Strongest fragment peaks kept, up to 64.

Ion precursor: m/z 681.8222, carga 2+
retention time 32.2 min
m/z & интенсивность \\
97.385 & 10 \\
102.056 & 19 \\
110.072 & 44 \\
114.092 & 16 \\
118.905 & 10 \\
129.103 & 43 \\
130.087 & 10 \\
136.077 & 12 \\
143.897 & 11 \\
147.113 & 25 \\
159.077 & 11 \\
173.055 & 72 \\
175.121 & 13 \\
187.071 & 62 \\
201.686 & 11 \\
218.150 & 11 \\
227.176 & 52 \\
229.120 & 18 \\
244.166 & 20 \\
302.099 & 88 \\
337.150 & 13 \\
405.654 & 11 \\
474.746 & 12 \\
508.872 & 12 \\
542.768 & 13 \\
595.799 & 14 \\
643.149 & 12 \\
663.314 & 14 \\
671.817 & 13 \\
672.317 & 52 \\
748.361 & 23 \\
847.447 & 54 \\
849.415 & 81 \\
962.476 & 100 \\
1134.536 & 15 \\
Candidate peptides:
* GDEVDGTDEVAKK	0.90
Mods: none; Molecular formula: C55H91N15O25; Error: -0.9 ppm; Matched intensity: 43%; Backbone bonds with an ion: 5 of 12; From protein: Poly [ADP-ribose] polymerase 1 (Parp1, P11103); Residues: 210-222; Species: Mus musculus; Precursor neutral mass: 1361.630 Da; Order taken from the database: G1-D2, G6-K12
Ion assignments:
imm. E: 102.06
y1-H2O: 129.10
y1-NH3: 130.09
y1: 147.11
b2: 173.06
b3: 302.10
y11^2: 595.80
y8: 847.45
y9: 962.48

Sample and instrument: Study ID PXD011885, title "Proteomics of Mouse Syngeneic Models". The biological material was derived from Mus musculus. Recorded for this sample: strain: EMT6; tumor type: breast cancer; extract: membrane-enriched fraction. Enzyme used for proteolysis: trypsin. Which instrument and fragmentation? Q Exactive and HCD.